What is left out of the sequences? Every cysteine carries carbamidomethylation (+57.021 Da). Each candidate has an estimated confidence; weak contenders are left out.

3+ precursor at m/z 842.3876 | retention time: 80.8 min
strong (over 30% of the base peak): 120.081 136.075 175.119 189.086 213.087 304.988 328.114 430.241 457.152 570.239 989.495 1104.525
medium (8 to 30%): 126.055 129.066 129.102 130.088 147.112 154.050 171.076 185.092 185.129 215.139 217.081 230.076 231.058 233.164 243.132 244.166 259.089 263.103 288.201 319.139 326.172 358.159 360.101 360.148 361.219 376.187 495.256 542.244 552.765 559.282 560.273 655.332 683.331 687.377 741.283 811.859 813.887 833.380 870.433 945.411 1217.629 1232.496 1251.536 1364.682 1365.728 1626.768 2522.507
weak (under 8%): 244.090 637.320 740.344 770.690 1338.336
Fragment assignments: y1 +R at 175.119; y4 +PTG at 430.241; y5 +E at 559.282; y6 +K at 687.377; y9 +SSQ at 989.495; y9 2+ at 495.256; y10 +N[Deamidated] at 1104.525; y10 2+ at 552.765; y12 +FL at 1364.682; y13 2+ +D at 740.344; y14 +F at 1626.768; y14 2+ at 813.887; y15 2+ +L at 870.433; b2 +SE at 217.081; a2 at 189.086; PD-CO internal at 185.092; PD internal at 213.087; EL-CO internal at 215.139; EL internal at 243.132; FD internal at 263.103; PDD internal at 328.114; DEL internal at 358.159; DDE internal at 360.101; LFD internal at 376.187; EPDD internal at 457.152; PDDEL internal at 570.239; immonium F at 120.081
Best candidate: SEPDDELLFDFLN[Deamidated]SSQKEPTGR - 0.99
Modified residues: deamidation on N13 | Chemical formula: C109H165N27O42 | Error: -7.7 ppm | Backbone bonds with an ion: 11 of 21 | Species: Mus musculus

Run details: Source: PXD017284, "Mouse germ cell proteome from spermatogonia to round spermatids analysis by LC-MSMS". Taxon: Mus musculus. Recorded for this sample: material: male germ cells; fraction: fraction 1. Protein cleavage by trypsin. Note that the data were acquired on Q Exactive HF with HCD fragmentation.